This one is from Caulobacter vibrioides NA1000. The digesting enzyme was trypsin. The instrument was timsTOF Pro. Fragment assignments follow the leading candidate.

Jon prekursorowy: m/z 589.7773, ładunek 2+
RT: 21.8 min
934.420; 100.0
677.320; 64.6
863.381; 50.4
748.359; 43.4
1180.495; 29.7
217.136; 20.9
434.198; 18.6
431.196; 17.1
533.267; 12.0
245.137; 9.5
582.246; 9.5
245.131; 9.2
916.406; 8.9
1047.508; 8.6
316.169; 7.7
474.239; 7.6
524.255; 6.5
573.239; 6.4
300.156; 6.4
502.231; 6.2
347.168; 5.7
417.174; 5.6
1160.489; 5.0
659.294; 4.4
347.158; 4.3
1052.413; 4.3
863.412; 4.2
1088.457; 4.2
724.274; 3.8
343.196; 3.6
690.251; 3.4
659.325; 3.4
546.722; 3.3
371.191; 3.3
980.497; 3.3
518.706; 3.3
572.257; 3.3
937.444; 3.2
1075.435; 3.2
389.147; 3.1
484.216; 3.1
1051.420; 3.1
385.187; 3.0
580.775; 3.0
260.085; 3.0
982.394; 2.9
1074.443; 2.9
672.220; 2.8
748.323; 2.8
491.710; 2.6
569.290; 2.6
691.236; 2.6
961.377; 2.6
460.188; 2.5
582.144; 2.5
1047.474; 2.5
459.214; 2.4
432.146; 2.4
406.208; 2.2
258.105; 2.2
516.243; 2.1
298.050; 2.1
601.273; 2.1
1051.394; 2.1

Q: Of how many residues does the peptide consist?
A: 12 residues long.

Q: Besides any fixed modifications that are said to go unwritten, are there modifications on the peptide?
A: Negative.

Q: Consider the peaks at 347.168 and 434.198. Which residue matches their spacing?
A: The two peaks differ by 87.030; this matches serine (S), residue mass 87.032.

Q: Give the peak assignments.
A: 217.136: a2; 245.131: b2; 260.085: internal-SGD; 300.156: internal-LAD; 316.169: b3; 347.168: y3; 371.191: internal-LADA; 417.174: y4-NH3; 431.196: b4; 434.198: y4; 474.239: a5; 484.216: b5-H2O; 502.231: b5; 516.243: y5-NH3; 524.255: y11++; 533.267: y5; 580.775: parent-H2O++; 677.320: y7; 748.359: y8; 863.381: y9; 916.406: y10-H2O; 934.420: y10; 1047.508: y11

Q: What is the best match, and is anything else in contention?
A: MLADASGVSGDR
Assignment confidence: almost certain

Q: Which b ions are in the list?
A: b2, b3, b4 and b5.

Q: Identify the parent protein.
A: Replicative DNA helicase (CCNA_01737, A0A0H3C7A8), residues 283 to 294.

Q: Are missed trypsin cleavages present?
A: There are none.

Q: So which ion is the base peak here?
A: That's y10 at m/z 934.420, in other words the last 10 residues (ADASGVSGDR), charge 1+.